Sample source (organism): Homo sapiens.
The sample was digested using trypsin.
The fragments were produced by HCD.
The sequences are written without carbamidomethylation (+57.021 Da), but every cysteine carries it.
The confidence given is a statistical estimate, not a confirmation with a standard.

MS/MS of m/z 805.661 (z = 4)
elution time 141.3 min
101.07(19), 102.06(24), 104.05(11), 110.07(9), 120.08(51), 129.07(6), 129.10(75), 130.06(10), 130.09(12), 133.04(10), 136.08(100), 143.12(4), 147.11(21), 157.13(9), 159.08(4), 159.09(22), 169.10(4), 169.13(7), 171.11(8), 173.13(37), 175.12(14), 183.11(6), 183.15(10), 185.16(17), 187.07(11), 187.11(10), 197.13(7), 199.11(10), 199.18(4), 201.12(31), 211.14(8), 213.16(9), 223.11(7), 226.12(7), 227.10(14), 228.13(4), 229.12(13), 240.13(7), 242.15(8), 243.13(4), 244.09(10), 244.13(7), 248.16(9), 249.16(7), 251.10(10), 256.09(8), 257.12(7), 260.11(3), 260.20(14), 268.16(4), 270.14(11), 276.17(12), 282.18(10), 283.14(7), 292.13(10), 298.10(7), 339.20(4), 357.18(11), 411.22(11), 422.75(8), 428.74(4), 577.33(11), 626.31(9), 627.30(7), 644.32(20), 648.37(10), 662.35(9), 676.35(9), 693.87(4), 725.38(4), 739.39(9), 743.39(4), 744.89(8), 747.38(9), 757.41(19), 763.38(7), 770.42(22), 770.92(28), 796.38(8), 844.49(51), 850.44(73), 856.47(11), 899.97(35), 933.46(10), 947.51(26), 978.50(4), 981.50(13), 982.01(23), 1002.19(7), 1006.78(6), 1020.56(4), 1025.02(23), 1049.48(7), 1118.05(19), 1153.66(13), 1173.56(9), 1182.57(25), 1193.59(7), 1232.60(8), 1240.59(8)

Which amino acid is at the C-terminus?
Residue: lysine (K).

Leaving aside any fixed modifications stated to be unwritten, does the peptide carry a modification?
None to report.

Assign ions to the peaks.
147.11 y1; 248.16 y2; 411.22 y3; 1153.66 y9; 577.33 y9^2+; 770.42 y13^2+; 850.44 y14^2+; 899.97 y15^2+; 981.50 y16^2+; 1025.02 y17^2+; 1118.05 y19^2+; 1182.57 y20^2+; 201.12 b2; 644.32 b6; 757.41 b7; 856.47 b8; 129.10 y1-H2O; 130.09 y1-NH3; 1173.56 y20-H2O^2+; 183.11 b2-H2O; 270.14 b3-H2O; 626.31 b6-H2O; 627.30 b6-NH3; 739.39 b7-H2O; 173.13 a2; 159.08 int. EG-CO; 185.16 int. LV-CO; 187.07 int. EG; 199.11 int. EP-CO; 213.16 int. LV; 223.11 int. SY-CO; 227.10 int. EP; 229.12 int. LD; 242.15 int. QL; 243.13 int. IE; 244.09 int. DQ; 251.10 int. SY; 260.11 int. VC; 276.17 int. FK; 357.18 int. LDQ; 101.07 imm. Q; 102.06 imm. E; 120.08 imm. F; 133.04 imm. C(cam); 136.08 imm. Y; 770.92 y13^2+ M+1; 982.01 y16^2+ M+1

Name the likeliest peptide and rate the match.
#1 ISSLDQLVEGESYVCGSIEPFKKLEYTK | 0.99

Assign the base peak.
For m/z 136.08, the assignment is imm. Y: the immonium ion of tyrosine.